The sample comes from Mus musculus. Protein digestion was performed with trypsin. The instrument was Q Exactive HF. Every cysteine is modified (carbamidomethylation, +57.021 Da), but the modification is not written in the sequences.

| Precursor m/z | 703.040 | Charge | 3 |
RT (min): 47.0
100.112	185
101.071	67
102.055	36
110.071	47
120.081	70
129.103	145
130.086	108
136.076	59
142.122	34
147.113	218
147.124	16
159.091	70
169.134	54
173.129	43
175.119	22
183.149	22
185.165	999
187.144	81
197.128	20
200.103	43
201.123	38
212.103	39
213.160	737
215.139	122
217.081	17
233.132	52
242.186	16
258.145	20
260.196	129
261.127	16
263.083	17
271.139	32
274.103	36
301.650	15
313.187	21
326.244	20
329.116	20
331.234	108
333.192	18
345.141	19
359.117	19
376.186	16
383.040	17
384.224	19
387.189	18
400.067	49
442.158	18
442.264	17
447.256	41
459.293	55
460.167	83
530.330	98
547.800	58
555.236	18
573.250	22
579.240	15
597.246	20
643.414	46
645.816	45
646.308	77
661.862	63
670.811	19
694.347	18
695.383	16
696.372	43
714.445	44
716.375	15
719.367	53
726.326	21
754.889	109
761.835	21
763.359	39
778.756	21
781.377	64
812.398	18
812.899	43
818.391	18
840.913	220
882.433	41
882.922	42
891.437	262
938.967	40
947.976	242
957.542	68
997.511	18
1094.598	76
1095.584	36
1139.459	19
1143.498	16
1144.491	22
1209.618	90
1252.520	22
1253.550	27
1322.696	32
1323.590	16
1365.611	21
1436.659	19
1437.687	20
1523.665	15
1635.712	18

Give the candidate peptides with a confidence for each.
IVITGDADIDHDQALAQAIK
Assignment confidence: confident

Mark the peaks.
185.17 = a2, 213.16 = b2, 891.44 = y17^2, 947.98 = y18^2, 840.91 = y16^2, 147.11 = y1, 129.10 = y1-18, 260.20 = y2, 215.14 = IT internal, 754.89 = y14^2, 331.23 = y3, 130.09 = y1-17, 530.33 = y5, 1209.62 = y11, 187.14 = IT-28 internal, 1094.60 = y10, 957.54 = y9, 101.07 = imm. Q, 661.86 = y12^2, 547.80 = y10^2, 459.29 = y4, 719.37 = y13^2, 110.07 = imm. H, 643.41 = y6, 714.45 = y7, 200.10 = QA internal, 882.92 = y17-17^2, 882.43 = y17-18^2, 938.97 = y18-18^2, 274.10 = TGD internal, 271.14 = AQA internal, 1322.70 = y12, 313.19 = QAL internal, 326.24 = b3, 197.13 = IT-18 internal, 345.14 = TGDA internal, 384.22 = QALA internal, 359.12 = GDAD internal, 812.40 = y15^2, 997.51 = y19^2, 387.19 = ITGD internal, 442.26 = y4-17, 242.19 = y2-18

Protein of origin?
Band 4.1-like protein 3 (Epb41l3, Q9WV92), residues 881 to 900.

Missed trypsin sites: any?
None.